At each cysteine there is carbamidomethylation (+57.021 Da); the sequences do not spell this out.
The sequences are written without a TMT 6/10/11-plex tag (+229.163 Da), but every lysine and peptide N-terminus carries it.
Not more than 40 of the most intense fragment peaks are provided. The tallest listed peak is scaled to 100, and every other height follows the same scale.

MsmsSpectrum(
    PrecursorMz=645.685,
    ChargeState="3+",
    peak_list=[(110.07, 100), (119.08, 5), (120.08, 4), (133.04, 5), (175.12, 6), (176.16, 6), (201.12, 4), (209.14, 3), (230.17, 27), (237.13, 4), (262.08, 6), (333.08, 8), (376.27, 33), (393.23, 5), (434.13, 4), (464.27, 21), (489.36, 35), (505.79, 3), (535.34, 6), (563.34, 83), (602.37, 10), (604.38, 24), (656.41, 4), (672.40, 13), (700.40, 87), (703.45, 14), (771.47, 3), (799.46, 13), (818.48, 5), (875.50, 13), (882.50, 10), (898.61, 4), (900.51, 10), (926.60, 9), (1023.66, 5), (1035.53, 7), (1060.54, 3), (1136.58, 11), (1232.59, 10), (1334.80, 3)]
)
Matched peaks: 376.27 y1 +K, 489.36 y2 +I, 604.38 y3 +D, 703.45 y4 +V, 818.48 y5 +D, 875.50 y6 +G, 1035.53 y7 +C, 1136.58 y8 +T, 393.23 b1 +Y, 464.27 b2 +A, 563.34 b3 +V, 700.40 b4 +H, 799.46 b5 +V, 900.51 b6 +T, 1060.54 b7 +C, 1232.59 b9 +GD, 882.50 b6-18, 535.34 a3, 672.40 a4, 771.47 a5, 201.12 int(VT), 209.14 int(VH-28), 237.13 int(VH), 262.08 int(TC), 333.08 int(CGD), 434.13 int(TCGD), 110.07 Imm-H, 133.04 Imm-C(cam), 230.17 tag ion
Leading candidate: YAVHVTCGDVDIK [99%]
Modified residues: only the fixed ones | Formula: C80[13C]8H141N19[15N]2O25S | Monoisotopic mass: 1934.0337 Da | Bond coverage: 12 of 12 | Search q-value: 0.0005 | Source protein: Calponin-homology (CH) domain-containing protein (NEMVEDRAFT_v1g239614, A7RNL3) | Residues: 1072-1084 | Taxon: Nematostella vectensis | Neutral mass: 1934.033 Da | Residues the ladder does not order: none

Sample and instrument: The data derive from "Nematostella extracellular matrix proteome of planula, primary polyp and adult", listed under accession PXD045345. The biological material was derived from Nematostella vectensis. The sample: material: decellularized mesoglea (extracellular matrix). The enzyme used for digestion was trypsin. Acquisition was done on Q Exactive.